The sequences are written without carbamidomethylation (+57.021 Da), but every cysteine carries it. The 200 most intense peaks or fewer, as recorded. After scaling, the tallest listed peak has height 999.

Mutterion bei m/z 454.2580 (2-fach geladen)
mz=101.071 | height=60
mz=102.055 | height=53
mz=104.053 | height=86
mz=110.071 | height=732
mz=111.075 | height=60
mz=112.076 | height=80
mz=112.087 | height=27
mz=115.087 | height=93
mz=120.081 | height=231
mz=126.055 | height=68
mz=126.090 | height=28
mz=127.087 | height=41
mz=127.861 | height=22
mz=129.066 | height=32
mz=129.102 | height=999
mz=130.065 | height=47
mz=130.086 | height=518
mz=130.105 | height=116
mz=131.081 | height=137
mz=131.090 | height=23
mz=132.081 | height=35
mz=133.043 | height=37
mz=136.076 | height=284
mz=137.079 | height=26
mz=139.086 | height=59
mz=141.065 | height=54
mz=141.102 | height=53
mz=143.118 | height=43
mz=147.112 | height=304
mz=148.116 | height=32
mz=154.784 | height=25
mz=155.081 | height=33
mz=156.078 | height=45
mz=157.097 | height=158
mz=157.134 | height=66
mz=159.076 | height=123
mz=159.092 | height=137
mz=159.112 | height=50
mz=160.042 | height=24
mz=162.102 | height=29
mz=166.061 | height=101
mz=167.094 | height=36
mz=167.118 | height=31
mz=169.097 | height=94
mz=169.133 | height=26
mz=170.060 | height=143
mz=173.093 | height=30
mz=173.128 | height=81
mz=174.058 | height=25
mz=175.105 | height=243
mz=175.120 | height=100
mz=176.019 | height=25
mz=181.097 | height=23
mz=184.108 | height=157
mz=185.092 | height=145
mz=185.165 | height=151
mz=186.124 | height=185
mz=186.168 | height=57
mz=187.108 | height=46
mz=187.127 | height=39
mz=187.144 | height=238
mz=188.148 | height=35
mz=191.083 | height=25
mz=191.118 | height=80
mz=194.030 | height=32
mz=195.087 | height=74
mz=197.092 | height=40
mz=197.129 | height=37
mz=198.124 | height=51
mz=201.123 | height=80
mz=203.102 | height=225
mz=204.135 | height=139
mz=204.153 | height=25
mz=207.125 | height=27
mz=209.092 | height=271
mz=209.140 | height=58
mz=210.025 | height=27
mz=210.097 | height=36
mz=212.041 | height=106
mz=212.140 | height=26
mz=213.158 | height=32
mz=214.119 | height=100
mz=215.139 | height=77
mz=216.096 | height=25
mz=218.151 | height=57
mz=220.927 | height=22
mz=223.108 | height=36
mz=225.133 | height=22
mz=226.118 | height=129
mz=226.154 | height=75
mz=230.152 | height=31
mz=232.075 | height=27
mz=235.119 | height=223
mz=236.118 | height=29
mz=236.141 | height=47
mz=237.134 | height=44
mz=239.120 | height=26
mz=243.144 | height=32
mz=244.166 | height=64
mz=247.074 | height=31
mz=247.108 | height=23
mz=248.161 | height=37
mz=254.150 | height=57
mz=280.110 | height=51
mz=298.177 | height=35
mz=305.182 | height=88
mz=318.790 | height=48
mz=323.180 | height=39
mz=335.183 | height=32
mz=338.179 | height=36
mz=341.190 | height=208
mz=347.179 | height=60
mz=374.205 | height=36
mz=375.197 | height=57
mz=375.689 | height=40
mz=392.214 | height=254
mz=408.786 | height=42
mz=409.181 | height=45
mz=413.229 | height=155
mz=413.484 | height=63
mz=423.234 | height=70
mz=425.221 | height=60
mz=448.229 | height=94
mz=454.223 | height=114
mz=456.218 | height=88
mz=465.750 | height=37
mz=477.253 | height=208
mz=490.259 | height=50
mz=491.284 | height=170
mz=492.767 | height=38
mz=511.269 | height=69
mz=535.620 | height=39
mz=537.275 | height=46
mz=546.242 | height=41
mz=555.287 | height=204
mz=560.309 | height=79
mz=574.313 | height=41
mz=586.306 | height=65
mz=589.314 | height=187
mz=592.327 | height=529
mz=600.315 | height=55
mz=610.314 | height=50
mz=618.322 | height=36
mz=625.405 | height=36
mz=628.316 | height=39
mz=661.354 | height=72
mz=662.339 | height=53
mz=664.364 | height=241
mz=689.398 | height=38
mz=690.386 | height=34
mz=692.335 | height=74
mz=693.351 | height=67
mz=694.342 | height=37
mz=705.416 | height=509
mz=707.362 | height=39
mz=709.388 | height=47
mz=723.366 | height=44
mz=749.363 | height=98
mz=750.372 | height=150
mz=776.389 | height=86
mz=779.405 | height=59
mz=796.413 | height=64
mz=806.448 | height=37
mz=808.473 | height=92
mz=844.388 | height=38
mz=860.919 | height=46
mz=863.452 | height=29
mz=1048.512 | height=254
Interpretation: TTITVSSAK (low); TTLTVSSAK (low)
The I/L forms fit the peaks equally well.
Precursor neutral mass: 906.501 Da
Identified fragments (first sequence): 129.10 -> y1-18, 130.09 -> y1-17, 130.11 -> y1-18 13C, 131.09 -> y1-17 13C, 147.11 -> y1, 148.12 -> y1 13C, 175.11 -> a2, 185.09 -> b2-18, 201.12 -> y2-17, 203.10 -> b2, 218.15 -> y2, 298.18 -> b3-18, 305.18 -> y3, 374.21 -> y4-18, 392.21 -> y4, 491.28 -> y5, 574.31 -> y6-18, 592.33 -> y6, 705.42 -> y7, 806.45 -> y8

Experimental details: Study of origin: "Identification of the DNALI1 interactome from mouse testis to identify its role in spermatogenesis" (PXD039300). The specimen is from Mus musculus. Recorded for this sample: material: testis; genotype: wild type; treatment: anti-DNALI1 immunoprecipitation; extract: anti-DNALI1 immunoprecipitate; method: Orbitrap Fusion HCD DDA. Digestion was done with trypsin. Where isotope peaks gave a fragment's charge, it was converted to its singly charged m/z.